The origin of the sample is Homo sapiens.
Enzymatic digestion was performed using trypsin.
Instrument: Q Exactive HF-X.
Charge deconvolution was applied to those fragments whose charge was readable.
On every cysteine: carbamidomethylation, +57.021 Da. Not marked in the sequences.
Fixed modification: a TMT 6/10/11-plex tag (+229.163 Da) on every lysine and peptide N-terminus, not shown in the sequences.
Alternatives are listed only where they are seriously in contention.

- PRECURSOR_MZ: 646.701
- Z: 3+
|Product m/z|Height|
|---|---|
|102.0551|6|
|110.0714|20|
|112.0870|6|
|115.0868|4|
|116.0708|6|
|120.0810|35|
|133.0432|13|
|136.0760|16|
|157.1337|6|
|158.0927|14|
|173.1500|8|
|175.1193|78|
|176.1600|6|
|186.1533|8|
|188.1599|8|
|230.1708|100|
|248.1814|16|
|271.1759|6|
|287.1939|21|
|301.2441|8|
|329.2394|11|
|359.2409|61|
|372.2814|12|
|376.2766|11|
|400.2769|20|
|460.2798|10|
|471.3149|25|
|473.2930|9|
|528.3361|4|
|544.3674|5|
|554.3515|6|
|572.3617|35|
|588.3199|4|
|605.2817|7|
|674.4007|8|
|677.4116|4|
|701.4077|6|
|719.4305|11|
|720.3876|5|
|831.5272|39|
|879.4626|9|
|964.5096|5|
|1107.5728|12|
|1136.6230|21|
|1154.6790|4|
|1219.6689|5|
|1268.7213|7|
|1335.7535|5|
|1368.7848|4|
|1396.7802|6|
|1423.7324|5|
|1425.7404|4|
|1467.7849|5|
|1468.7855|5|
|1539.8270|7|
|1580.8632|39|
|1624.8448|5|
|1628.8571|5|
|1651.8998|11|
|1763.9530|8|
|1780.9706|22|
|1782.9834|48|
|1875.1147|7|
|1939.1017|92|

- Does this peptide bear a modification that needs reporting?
  Nope.

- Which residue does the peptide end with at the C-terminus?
  That is arginine (R).

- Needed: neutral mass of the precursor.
  1937.081 Da. Working: subtract the proton mass 1.00728 from the m/z, then multiply by 3.

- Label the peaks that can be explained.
  230.17 [whole tag], 175.12 [y(1)], 359.24 [y(3)], 831.53 [y(5)], 120.08 [immonium F], 572.36 [b(4)], 471.31 [b(3)], 287.19 [b(1)], 400.28 [b(2)], 158.09 [y(1)-NH3], 133.04 [immonium C(cam)], 372.28 [a(2)], 1107.57 [b(8)], 1651.90 [y(12)], 719.43 [b(5)], 473.29 [int. DK], 879.46 [b(6)], 554.35 [b(4)-H2O], 112.09 [immonium R-NH3], 271.18 [y(2)-NH3], 701.41 [int. LDKD], 1219.67 [y(8)], 544.37 [a(4)], 1468.79 [y(10) 13C], 1467.78 [y(10)], 588.32 [int. DKD]

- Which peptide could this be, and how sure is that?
    GLATFCLDKDALR (confidence 99%)